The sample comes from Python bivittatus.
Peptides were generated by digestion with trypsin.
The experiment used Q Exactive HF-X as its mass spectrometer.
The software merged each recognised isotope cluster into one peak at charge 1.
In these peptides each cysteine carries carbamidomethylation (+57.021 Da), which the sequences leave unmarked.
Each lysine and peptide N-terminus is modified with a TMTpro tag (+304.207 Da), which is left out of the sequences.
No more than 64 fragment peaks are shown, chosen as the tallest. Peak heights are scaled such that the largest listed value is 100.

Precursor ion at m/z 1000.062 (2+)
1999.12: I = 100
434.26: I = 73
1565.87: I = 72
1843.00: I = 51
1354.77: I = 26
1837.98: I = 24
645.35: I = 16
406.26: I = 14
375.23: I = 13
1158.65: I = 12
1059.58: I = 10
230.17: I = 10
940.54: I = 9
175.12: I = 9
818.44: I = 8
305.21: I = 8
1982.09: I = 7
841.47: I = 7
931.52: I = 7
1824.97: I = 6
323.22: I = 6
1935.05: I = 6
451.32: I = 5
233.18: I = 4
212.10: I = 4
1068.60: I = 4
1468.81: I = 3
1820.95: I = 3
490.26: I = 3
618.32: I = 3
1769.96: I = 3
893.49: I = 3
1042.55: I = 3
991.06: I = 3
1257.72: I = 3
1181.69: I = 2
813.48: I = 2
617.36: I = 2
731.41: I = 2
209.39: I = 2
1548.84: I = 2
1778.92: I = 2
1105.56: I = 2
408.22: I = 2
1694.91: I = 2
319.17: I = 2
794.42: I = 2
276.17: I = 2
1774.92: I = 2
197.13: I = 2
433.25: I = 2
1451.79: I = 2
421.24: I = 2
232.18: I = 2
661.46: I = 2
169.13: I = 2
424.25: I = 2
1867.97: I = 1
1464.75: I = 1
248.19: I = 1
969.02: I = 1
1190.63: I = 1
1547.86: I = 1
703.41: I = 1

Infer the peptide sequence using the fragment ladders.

The 2+ precursor at m/z 1000.062 corresponds to a neutral mass of 1998.109 Da.

y series, reading in from the C-terminus, initial value water plus a proton (19.018):
y1 175.12: +156.10 = R
y2 276.17: +101.05 = T
y3 375.23: +99.06 = V
y4 490.26: +115.03 = D
y5 618.32: +128.06 = Q
y6 731.41: +113.09 = L/I
y7 818.44: +87.03 = S
y8 931.52: +113.08 = L/I
y9 1059.58: +128.06 = Q
y10 1158.65: +99.07 = V
y11 1257.72: +99.07 = V
y12 1354.77: +97.05 = P
y13 1468.81: +114.04 = N
y14 1565.87: +97.06 = P
Going from the last y ion to the whole peptide (MH+): 433.25 = E with the terminal +304.21

b series, N-terminal end first, starting from the mass of a proton (1.007):
b1 434.26: +433.25 = E with the terminal +304.21
b3 645.35: +211.09 = a gap that may be N + P (this step gives no order)
b5 841.47: +196.12 = a gap that may be P + V (this step gives no order)
b6 940.54: +99.07 = V
b7 1068.60: +128.06 = Q
b8 1181.69: +113.09 = L/I

The match is the peptide EPNPVVQLSIQDVTR. Its calculated mass is 1998.107 Da. Note that the steps do not separate L from I.

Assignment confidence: 0.99
Assignments: 175.12 y1 | 276.17 y2 | 375.23 y3 | 490.26 y4 | 618.32 y5 | 731.41 y6 | 818.44 y7 | 931.52 y8 | 1059.58 y9 | 1158.65 y10 | 1257.72 y11 | 1354.77 y12 | 1468.81 y13 | 1565.87 y14 | 434.26 b1 | 645.35 b3 | 841.47 b5 | 940.54 b6 | 1068.60 b7 | 1181.69 b8 | 1042.55 y9-NH3 | 1451.79 y13-NH3 | 1547.86 y14-H2O | 1548.84 y14-NH3 | 406.26 a1 | 617.36 a3 | 813.48 a5 | 991.06 precursor-H2O^2 | 1999.12 precursor | 169.13 internal PV-CO | 197.13 internal PV | 212.10 internal PN | 408.22 internal PNPV | 424.25 internal PVVQ | 305.21 intact tag